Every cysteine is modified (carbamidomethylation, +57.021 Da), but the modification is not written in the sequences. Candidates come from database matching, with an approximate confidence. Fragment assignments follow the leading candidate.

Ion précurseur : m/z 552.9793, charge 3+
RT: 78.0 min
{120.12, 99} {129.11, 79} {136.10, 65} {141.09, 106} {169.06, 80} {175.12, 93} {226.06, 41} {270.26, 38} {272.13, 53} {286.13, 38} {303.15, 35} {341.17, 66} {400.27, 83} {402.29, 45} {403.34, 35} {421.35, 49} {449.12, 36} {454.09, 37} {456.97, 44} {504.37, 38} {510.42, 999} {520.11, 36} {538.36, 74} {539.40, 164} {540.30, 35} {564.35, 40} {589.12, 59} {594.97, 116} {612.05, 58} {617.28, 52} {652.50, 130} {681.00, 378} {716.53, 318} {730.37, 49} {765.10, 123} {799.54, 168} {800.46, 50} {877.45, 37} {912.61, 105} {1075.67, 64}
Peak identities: 120.12 [immonium F], 129.11 [b2], 136.10 [immonium Y], 175.12 [y1], 226.06 [b3], 270.26 [y4^2+], 286.13 [y2-17], 303.15 [y2], 400.27 [y6^2+], 402.29 [y3], 456.97 [y7^2+], 510.42 [y13^3+], 538.36 [y8^2+], 539.40 [y4], 540.30 [y4 M+1], 564.35 [b7-18], 594.97 [y9^2+], 652.50 [y5], 681.00 [y11^2+], 716.53 [y12^2+], 765.10 [y13^2+], 799.54 [y6], 912.61 [y7], 1075.67 [y8]
Candidate: GAPAGDLYIFLHVKR
ID confidence: confident
Molecular formula: C78H121N21O19; Intensity explained: 80%; Bonds covered: 12 of 14; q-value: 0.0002; Neutral mass: 1655.916 Da; Order not fixed by the main ion series: G1-A2, G5-D6

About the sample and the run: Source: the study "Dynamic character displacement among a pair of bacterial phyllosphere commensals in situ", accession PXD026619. The study's record names Rhizobium sp. Leaf68 and Sphingomonas sp. Leaf257. The digest was prepared with trypsin. Acquisition: HCD on Orbitrap Fusion. Fragment m/z values are accurate only to about 0.5.